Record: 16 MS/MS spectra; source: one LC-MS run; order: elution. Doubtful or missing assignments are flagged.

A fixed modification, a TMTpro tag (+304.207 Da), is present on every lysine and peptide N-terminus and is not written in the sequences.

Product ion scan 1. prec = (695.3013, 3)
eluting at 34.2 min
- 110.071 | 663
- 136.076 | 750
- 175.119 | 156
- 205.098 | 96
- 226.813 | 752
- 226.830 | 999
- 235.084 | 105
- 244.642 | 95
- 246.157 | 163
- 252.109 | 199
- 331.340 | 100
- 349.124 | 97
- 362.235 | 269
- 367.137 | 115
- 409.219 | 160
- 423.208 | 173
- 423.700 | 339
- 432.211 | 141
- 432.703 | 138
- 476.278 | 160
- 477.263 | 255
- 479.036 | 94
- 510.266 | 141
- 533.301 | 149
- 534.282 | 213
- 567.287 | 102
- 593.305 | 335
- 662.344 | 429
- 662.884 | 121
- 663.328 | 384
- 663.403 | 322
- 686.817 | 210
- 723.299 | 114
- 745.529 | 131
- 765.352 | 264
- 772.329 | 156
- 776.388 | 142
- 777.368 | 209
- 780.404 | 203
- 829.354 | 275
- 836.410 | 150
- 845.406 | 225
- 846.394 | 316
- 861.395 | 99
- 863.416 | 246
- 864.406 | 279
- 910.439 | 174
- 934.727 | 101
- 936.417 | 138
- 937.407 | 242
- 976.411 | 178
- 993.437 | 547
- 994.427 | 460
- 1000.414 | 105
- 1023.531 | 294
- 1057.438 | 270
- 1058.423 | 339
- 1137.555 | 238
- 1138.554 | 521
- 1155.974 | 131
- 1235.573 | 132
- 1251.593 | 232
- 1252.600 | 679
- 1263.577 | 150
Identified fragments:
136.076 imm Y
175.119 y1
246.157 y2
362.235 b1
409.219 y3
477.263 b2
510.266 y4
534.282 b3
593.305 y5-CH4SO
663.328 b4
765.352 y7-CH4SO
772.329 y6
777.368 b5
829.354 y7
836.410 a6
846.394 b6-H2O
864.406 b6
936.417 y9-CH4SO
993.437 y10-CH4SO
1000.414 y9
1057.438 y10
Sequences that fit:
#1 GN(deam)GENSYGGNGDM(ox)TYAR | 50%
#2 GNGENSYGGN(deam)GDM(ox)TYAR | 15%
#3 GNGEN(deam)SYGGNGDM(ox)TYAR | 10%

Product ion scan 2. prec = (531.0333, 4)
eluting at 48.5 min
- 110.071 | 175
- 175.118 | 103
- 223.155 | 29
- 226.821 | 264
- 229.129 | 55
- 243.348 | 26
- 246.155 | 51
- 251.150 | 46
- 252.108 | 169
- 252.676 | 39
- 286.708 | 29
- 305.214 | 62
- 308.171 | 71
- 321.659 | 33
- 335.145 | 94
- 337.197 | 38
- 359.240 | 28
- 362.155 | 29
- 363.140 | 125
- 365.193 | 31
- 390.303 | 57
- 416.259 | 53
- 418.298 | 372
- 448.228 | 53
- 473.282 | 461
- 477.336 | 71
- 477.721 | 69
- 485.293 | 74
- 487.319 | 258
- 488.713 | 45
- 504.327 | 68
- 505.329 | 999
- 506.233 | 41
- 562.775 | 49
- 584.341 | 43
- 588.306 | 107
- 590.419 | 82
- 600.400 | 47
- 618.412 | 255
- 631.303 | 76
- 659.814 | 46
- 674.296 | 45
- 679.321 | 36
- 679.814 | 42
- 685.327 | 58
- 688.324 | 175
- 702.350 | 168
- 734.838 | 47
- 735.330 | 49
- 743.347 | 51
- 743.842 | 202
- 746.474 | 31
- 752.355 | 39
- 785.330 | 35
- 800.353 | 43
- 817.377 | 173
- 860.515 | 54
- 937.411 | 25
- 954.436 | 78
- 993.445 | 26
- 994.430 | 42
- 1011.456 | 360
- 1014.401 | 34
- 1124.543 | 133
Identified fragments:
110.071 imm H
175.118 y1
223.155 internal HL-CO
229.129 y2-NH3
246.155 y2
251.150 internal HL
252.108 internal GGH
305.214 intact tag
308.171 internal GHL
359.240 y3
365.193 internal GGHL
390.303 a1
416.259 y4
418.298 b1
473.282 y5
477.336 a2
477.721 y9(2+)
487.319 b2-H2O
505.329 b2
506.233 y10(2+)
562.775 y11(2+)
584.341 b9(2+)
588.306 y6
590.419 a3
600.400 b3-H2O
618.412 b3
631.303 y12(2+)
659.814 y13(2+)
679.321 y14-H2O(2+)
679.814 y14-NH3(2+)
685.327 y7-NH3
688.324 y14(2+)
702.350 y7
743.347 y15-H2O(2+)
743.842 y15-NH3(2+)
746.474 b4
752.355 y15(2+)
800.353 y8-NH3
817.377 y8
860.515 b6
937.411 y9-NH3
954.436 y9
993.445 y10-H2O
994.430 y10-NH3
1011.456 y10
1124.543 y11
Sequences that fit:
#1 LSIQGGHLGHDNN(deam)GGIAR | 99%

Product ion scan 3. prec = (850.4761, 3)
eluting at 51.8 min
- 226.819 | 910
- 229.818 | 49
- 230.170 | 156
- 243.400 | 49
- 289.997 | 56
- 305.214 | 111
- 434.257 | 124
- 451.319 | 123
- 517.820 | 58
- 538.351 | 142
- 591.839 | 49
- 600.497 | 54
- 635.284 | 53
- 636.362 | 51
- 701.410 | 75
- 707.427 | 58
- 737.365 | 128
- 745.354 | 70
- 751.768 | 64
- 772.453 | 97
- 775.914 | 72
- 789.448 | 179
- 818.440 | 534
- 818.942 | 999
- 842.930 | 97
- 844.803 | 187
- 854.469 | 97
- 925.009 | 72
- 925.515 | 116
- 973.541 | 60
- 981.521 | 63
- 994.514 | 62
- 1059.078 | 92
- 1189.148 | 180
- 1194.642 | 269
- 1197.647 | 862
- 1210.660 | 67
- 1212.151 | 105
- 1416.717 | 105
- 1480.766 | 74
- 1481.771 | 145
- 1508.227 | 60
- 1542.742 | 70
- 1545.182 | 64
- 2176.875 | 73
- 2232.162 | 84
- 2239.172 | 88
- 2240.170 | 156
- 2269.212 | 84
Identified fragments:
305.214 intact tag
434.257 b1
451.319 y1
538.351 y2
701.410 y3
772.453 y4
789.448 b9(2+)
844.803 precursor-NH3(3+)
925.009 b12(2+)
925.515 b12(2+)+i
1416.717 y10
Sequences that fit:
#1 EKPAVLGHDEAAYSK + a sodium ion in place of a proton (+21.982 Da) (site open) | 90%

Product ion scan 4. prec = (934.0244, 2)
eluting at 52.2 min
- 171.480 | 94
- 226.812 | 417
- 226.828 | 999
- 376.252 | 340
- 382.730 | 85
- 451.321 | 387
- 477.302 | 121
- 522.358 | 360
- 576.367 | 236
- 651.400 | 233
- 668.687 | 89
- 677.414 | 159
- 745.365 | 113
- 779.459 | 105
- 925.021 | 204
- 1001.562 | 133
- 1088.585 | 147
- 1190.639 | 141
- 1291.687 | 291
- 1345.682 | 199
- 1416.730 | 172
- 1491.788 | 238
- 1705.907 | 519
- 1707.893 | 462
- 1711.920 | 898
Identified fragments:
376.252 b1
451.321 y1
477.302 b2
522.358 y2
576.367 b3
651.400 y3
677.414 b4
779.459 y4
925.021 precursor-H2O(2+)
1001.562 b8
1088.585 b9
1190.639 y9
1291.687 y10
1345.682 b11
1416.730 b12
1491.788 y12
Sequences that fit:
#1 ATVTGD(-h2o)GLSQEAK | 80%

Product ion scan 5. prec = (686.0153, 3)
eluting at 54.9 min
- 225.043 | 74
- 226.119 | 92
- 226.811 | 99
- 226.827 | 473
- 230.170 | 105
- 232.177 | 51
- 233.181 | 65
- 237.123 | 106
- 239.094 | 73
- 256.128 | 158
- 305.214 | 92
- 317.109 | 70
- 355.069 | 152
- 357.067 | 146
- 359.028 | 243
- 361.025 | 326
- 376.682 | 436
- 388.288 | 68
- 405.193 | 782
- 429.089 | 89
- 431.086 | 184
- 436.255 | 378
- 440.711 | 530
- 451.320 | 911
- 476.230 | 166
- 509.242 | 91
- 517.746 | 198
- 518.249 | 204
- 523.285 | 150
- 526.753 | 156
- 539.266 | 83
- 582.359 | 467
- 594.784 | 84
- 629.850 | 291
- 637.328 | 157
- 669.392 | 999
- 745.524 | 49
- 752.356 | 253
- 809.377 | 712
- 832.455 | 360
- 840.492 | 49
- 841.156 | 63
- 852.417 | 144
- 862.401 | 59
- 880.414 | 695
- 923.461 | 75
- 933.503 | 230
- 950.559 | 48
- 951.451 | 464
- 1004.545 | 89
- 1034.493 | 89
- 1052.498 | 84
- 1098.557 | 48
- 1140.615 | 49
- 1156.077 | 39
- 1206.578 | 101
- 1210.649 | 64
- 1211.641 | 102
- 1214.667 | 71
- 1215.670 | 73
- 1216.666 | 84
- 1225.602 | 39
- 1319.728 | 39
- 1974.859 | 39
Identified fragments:
305.214 intact tag
317.109 internal SND
436.255 b1
451.320 y1
523.285 b2
582.359 y2
637.328 b3
669.392 y3
752.356 b4
809.377 b5
832.455 y4
852.417 a6
862.401 b6-H2O
880.414 b6
923.461 a7
933.503 y5
951.451 b7
1004.545 y6
1034.493 b8-H2O
1052.498 b8
1206.578 b10-H2O
Sequences that fit:
#1 MSNDGAATATYSMK | 99%

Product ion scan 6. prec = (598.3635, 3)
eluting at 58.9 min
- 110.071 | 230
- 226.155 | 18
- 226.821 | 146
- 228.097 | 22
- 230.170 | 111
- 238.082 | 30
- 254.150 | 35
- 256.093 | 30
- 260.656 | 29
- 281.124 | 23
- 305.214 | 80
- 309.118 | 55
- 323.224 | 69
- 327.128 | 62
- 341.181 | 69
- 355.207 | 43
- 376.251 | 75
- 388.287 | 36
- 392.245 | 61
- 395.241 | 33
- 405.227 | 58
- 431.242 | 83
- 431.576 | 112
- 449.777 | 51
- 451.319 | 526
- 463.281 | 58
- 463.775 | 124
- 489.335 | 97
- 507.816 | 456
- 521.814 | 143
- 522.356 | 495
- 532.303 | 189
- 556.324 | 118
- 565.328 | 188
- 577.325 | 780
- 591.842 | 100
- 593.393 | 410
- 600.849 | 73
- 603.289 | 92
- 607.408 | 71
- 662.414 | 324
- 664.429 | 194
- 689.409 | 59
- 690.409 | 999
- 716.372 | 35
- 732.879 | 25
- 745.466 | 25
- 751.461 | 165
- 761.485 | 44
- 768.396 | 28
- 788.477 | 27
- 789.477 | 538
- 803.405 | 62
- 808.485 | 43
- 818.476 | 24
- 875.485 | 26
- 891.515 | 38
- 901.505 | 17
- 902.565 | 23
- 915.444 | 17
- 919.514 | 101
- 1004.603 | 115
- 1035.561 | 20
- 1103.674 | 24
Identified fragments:
228.097 internal T(-h2o)GS
254.150 internal LT(-h2o)G
305.214 intact tag
341.181 internal LT(-h2o)GS
392.245 b1
451.319 y1
463.281 b2
522.356 y2
577.325 b4
593.393 y3
662.414 a5
664.429 y4
690.409 b5
751.461 y5
761.485 a6
789.477 b6
808.485 y6
891.515 y7
902.565 b7
1004.603 y8
1103.674 y9
Sequences that fit:
#1 SAGGIVLT(-h2o)GSAAAK | 90%

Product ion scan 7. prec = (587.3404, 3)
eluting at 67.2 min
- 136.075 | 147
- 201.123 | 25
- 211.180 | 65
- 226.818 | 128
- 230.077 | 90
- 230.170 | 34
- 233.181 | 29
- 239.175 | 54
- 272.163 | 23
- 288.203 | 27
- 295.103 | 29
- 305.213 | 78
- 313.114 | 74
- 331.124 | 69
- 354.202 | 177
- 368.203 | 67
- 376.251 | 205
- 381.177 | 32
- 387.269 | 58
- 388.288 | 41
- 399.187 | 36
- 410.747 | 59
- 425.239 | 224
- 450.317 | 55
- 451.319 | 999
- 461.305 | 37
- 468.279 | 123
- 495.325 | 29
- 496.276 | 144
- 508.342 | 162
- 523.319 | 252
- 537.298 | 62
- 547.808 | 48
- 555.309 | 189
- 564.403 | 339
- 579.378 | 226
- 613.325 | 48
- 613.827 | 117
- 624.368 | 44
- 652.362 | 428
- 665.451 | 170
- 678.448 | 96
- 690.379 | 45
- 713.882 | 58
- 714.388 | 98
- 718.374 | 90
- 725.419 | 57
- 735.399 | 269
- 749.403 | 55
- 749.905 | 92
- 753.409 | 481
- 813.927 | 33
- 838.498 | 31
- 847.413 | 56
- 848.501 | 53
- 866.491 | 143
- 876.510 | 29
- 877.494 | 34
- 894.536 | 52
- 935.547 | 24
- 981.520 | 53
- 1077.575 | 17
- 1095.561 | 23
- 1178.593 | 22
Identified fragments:
230.077 internal N(deam)N
305.213 intact tag
313.114 internal N(deam)NT-H2O
331.124 internal N(deam)NT
376.251 b1
451.319 y1
495.325 a2
523.319 b2
564.403 y2
624.368 a3
652.362 b3
665.451 y3
725.419 a4
735.399 b4-H2O
753.409 b4
838.498 a5
866.491 b5
876.510 y5-H2O
877.494 y5-NH3
981.520 b6
1095.561 b7
1178.593 b8-H2O
Sequences that fit:
#1 AFETLN(deam)NTIK | 90%
#2 AFETLNN(deam)TIK | 10%

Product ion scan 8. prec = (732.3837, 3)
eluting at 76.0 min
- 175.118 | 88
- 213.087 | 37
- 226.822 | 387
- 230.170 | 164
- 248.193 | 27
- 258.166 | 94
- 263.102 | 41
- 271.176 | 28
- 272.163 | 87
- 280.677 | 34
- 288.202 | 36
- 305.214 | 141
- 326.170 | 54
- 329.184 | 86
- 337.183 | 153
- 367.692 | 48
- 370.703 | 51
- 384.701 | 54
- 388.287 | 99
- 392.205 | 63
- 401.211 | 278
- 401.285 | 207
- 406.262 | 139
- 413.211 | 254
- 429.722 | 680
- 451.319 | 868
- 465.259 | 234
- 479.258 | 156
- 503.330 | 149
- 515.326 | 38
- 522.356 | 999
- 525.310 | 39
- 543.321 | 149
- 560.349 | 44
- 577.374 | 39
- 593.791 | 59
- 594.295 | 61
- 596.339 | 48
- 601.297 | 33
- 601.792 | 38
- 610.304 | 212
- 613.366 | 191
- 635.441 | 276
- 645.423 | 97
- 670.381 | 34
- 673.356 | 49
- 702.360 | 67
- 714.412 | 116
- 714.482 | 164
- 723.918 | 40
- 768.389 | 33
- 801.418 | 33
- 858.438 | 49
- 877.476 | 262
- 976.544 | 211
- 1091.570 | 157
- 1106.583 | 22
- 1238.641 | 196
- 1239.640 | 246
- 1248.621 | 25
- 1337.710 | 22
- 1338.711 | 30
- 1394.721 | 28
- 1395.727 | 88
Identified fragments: none made
Sequences that fit: not identified

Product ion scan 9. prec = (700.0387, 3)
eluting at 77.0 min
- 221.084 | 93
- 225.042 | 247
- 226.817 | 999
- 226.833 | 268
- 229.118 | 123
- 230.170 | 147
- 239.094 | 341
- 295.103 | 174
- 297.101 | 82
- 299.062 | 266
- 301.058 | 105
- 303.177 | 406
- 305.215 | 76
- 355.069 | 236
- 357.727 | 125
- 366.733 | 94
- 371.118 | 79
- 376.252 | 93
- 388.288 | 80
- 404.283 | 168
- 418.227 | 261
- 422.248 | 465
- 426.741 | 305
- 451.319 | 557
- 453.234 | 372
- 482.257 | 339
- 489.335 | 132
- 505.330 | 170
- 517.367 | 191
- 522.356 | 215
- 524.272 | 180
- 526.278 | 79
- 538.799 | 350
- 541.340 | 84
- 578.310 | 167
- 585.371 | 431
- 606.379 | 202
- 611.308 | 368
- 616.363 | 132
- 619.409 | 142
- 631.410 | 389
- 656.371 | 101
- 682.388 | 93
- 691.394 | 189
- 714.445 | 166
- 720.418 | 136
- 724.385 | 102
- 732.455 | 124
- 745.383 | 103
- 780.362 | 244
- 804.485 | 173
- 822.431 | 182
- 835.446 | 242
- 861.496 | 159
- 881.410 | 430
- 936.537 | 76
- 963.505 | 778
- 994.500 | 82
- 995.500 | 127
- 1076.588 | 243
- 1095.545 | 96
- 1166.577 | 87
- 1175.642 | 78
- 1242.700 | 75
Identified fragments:
303.177 y2
305.215 intact tag
404.283 b1
517.367 b2
631.410 b3
714.445 b4-H2O
732.455 b4
780.362 y6
861.496 b5
881.410 y7
994.500 y8
1095.545 y9
1166.577 y10
Sequences that fit:
#1 VLNTEAATLTSQFN(deam)QR | 90%

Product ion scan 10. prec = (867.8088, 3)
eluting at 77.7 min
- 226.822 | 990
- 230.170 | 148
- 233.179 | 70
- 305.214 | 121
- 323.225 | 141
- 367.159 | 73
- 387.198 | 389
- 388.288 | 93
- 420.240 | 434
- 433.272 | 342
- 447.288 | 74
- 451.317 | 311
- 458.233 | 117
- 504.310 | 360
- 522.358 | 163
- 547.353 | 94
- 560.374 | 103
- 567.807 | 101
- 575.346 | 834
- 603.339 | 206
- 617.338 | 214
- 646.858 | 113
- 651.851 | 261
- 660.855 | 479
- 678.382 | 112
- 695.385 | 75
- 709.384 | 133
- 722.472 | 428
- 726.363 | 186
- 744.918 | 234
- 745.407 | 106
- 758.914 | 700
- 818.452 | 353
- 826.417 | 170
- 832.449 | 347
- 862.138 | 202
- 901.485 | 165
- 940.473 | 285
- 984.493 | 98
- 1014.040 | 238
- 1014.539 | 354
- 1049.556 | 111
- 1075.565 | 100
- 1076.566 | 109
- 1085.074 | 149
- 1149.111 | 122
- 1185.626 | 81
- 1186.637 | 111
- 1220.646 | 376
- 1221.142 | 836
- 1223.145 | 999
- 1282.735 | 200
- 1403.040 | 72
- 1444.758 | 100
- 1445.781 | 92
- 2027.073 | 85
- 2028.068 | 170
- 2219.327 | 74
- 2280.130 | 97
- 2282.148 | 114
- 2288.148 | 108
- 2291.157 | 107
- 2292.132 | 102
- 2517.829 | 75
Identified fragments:
305.214 intact tag
433.272 b1
451.317 y1
504.310 b2
522.358 y2
547.353 a3
575.346 b3
722.472 y4
862.138 precursor-NH3(3+)
1014.040 y17(2+)
1014.539 y17(2+)+i
1049.556 y18(2+)
1075.565 y7
1076.566 y19-NH3(2+)
1085.074 y19(2+)
1444.758 y11
2027.073 y17
2028.068 y17+i
Sequences that fit:
#1 QAAPEGTVVGAQISIDSLAK, carrying a potassium ion in place of a proton (+37.956 Da) at an undetermined site | 40%

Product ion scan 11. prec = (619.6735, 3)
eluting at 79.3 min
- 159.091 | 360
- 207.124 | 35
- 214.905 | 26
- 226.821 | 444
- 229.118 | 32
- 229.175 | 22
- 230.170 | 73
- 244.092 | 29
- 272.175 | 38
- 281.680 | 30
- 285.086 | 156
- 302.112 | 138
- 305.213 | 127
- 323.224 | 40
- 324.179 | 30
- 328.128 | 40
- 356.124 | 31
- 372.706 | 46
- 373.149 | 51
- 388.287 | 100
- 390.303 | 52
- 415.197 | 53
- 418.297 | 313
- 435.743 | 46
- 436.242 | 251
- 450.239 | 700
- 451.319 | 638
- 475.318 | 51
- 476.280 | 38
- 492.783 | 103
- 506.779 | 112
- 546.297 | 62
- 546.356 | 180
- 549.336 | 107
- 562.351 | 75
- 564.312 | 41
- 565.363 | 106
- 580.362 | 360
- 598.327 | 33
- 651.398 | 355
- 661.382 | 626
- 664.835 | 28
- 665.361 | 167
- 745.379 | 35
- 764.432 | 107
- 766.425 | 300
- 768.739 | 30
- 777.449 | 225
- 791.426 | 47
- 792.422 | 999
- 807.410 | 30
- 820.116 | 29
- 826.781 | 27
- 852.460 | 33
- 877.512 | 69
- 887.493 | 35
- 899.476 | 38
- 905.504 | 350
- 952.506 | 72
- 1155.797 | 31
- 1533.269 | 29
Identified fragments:
159.091 imm W
244.092 internal GAN(deam)
281.680 y2-H2O(2+)
302.112 internal WD
305.213 intact tag
373.149 internal WDA
390.303 a1
415.197 internal IWD
418.297 b1
451.319 y1
475.318 b2
546.356 b3
562.351 y2-H2O
580.362 y2
651.398 y3
661.382 b4
764.432 a5
766.425 y4
792.422 b5
877.512 a6
887.493 b6-H2O
905.504 b6
952.506 y5
Sequences that fit:
#1 IGAN(deam)MIWDAEK | 99%

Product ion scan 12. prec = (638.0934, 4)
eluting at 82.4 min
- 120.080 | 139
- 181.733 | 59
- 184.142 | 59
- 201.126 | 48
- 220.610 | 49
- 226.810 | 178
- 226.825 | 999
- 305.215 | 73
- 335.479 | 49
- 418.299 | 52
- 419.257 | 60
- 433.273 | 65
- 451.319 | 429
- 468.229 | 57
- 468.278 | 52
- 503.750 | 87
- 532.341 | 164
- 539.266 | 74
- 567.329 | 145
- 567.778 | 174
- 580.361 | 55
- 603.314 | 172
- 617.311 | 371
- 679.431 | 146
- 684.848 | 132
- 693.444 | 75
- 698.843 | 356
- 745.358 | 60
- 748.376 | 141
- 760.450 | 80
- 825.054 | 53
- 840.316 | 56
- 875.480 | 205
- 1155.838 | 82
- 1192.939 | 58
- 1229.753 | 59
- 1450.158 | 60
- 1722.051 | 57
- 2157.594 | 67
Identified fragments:
120.080 imm F
305.215 intact tag
419.257 b1
451.319 y1
468.229 b5(2+)
503.750 b6(2+)
539.266 b7(2+)
567.778 b8(2+)
617.311 b9(2+)
679.431 y3
698.843 b10(2+)
748.376 b11(2+)
Sequences that fit:
#1 NTYHN(deam)AAGVYVFEVDLK | 90%
#2 N(deam)TYHNAAGVYVFEVDLK | 5%

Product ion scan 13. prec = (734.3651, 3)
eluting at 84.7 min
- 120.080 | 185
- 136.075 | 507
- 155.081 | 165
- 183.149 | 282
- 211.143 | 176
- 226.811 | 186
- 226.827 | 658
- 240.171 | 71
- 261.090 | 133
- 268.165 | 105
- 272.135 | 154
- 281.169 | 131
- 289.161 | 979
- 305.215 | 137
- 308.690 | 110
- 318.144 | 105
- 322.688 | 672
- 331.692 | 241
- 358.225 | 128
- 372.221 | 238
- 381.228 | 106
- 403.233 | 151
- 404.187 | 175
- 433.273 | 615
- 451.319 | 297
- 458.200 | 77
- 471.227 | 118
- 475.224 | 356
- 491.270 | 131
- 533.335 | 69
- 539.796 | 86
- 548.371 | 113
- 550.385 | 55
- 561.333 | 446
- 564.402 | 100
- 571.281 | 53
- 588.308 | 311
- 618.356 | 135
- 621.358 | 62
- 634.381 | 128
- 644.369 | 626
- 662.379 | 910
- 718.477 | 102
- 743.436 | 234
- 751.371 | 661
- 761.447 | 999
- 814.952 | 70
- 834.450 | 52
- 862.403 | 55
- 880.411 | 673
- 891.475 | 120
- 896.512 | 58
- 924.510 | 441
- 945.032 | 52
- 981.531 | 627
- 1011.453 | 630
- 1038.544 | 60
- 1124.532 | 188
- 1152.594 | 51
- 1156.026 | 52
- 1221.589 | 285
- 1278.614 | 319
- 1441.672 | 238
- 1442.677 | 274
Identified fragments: none made
Sequences that fit: unidentified

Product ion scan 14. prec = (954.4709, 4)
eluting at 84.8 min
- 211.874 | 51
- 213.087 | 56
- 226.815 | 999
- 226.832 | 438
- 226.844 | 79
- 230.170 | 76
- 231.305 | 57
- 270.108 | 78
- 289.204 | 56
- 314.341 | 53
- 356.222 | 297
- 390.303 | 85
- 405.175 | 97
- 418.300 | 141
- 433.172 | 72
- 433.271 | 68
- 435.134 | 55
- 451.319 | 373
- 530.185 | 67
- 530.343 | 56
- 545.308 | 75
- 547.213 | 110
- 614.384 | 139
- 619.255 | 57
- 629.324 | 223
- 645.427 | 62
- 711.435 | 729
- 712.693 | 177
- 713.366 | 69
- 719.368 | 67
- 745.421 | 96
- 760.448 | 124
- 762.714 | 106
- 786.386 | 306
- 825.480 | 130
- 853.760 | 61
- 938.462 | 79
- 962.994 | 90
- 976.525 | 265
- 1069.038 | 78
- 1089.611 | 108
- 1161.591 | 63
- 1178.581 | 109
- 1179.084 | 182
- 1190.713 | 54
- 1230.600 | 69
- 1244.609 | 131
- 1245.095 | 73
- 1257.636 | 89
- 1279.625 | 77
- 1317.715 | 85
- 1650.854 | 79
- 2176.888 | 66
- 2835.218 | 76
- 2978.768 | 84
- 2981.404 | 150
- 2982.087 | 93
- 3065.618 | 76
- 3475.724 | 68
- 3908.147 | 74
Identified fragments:
213.087 internal PN(deam)
270.108 internal PN(deam)G
356.222 y3(2+)
390.303 a1
418.300 b1
433.172 internal PN(deam)GY
451.319 y1
547.213 internal PN(deam)GYN
614.384 y2
629.324 y8(2+)
645.427 b3
711.435 y3
760.448 b4
825.480 y4
962.994 b14(2+)
976.525 b6
1069.038 b17-NH3(2+)
1089.611 b7
1178.581 b19(2+)
1179.084 b19(2+)+i
1257.636 y8
1279.625 b21(2+)
1317.715 b9
1650.854 b12
Sequences that fit:
#1 ILNDSEIIDFADHHAGTMAMAPN(deam)GYNPYK | 90%

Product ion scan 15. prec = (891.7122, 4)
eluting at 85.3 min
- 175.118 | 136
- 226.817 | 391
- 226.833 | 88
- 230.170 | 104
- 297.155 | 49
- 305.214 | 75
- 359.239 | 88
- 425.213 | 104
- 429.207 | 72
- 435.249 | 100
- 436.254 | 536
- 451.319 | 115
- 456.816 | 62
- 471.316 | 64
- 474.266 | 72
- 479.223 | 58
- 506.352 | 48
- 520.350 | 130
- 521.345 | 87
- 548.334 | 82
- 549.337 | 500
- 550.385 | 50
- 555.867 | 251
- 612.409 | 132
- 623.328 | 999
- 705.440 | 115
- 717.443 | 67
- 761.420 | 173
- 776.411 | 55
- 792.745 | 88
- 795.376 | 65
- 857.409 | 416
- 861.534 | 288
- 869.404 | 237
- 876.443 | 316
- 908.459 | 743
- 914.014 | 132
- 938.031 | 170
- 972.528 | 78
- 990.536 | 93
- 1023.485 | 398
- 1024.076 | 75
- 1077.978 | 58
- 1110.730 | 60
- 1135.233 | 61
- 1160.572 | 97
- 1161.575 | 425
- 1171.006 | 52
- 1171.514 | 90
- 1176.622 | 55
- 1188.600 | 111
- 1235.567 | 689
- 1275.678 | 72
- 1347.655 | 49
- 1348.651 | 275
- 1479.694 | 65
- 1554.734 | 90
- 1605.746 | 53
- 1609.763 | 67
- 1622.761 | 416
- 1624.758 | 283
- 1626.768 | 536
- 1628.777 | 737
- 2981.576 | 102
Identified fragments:
175.118 y1
305.214 intact tag
359.239 y3
429.207 y8(2+)
474.266 y4
520.350 b7(2+)
555.867 b8(2+)
612.409 b9(2+)
705.440 b11(2+)
857.409 y8
869.404 y16(2+)
914.014 b15(2+)
1077.978 y20(2+)
1110.730 b8
1171.006 y22(2+)
1171.514 y22(2+)+i
1188.600 y11
Sequences that fit:
#1 RLGIPVVAIADTNSDPESVDFAIPGNDDAIR + a sodium ion in place of a proton (+21.982 Da) (site open) | 40%

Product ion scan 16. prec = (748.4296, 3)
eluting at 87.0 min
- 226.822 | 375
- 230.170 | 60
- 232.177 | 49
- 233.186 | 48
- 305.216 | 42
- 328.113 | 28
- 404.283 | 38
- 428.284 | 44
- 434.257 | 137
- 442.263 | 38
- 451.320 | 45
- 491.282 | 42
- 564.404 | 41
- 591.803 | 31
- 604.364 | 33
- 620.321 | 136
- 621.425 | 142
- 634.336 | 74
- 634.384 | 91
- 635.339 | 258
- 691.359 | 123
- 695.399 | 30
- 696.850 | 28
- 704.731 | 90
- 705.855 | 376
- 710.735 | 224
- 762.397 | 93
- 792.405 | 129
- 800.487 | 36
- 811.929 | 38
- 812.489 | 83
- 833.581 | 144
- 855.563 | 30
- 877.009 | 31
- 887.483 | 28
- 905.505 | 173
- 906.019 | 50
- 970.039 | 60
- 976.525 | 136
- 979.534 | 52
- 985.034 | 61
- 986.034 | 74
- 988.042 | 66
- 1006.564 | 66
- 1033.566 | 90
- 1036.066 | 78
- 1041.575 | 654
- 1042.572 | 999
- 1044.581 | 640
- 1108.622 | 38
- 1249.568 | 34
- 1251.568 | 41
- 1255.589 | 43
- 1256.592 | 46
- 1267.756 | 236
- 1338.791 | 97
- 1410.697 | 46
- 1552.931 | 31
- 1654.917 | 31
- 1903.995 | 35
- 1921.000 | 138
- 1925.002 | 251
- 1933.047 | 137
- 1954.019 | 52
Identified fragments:
305.216 intact tag
434.257 b1
491.282 b2
564.404 y2
620.321 b3
621.425 y3
634.384 y9(2+)
691.359 b4
792.405 b5
812.489 y13(2+)
833.581 y5
877.009 y14(2+)
887.483 b6-H2O
976.525 b7
1267.756 y9
1338.791 y10
1410.697 b11
1552.931 y12
Sequences that fit:
#1 EGEATLAPSLDLVGKI with a sodium ion in place of a proton (+21.982 Da); the site is not settled | 90%

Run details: Digest: trypsin. Spectrometer: Orbitrap Fusion Lumos.